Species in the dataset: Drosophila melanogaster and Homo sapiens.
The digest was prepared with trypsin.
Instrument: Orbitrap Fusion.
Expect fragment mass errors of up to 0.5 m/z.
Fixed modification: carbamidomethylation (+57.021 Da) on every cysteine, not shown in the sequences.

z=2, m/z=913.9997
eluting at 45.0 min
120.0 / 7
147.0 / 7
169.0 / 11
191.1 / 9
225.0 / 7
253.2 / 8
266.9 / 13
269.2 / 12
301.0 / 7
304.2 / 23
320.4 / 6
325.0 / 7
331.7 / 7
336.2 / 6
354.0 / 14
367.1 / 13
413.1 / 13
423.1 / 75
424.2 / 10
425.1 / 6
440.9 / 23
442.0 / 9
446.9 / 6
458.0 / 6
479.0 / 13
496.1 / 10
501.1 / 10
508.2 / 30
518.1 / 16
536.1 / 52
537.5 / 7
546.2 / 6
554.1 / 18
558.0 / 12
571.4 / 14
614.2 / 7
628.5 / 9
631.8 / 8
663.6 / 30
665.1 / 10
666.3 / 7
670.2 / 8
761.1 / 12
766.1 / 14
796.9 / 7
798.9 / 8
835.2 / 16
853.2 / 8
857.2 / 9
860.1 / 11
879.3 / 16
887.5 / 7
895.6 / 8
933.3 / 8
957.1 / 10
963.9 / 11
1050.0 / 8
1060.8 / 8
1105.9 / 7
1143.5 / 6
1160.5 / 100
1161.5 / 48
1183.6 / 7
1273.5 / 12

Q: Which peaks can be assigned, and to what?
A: {"120.0": "imm(F)", "147.0": "y1", "225.0": "b2", "354.0": "b3", "413.1": "a4", "423.1": "b4-H2O", "424.2": "b4-H2O isotope", "440.9": "b4", "442.0": "b4 isotope", "501.1": "y5-NH3", "518.1": "y5", "536.1": "b5-H2O", "554.1": "b5", "665.1": "y6", "766.1": "y7", "835.2": "b8", "879.3": "y8", "1143.5": "y11-NH3", "1160.5": "y11", "1161.5": "y11 isotope", "1273.5": "y12"}

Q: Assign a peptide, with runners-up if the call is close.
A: (pyro)-QLESLLPALITFANEGK (prob. 99%)

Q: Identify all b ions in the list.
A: b2, b3, b4, b5 and b8.

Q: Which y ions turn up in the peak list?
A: y1, y5, y6, y7, y8, y11 and y12.

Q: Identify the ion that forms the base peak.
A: The peak at m/z 1160.5 is y11: the last 11 residues (PALITFANEGK), charge 1+.

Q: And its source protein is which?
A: Serine/threonine-protein kinase ATM (tefu, Q5EAK6, Drosophila melanogaster), residues 2352 to 2368.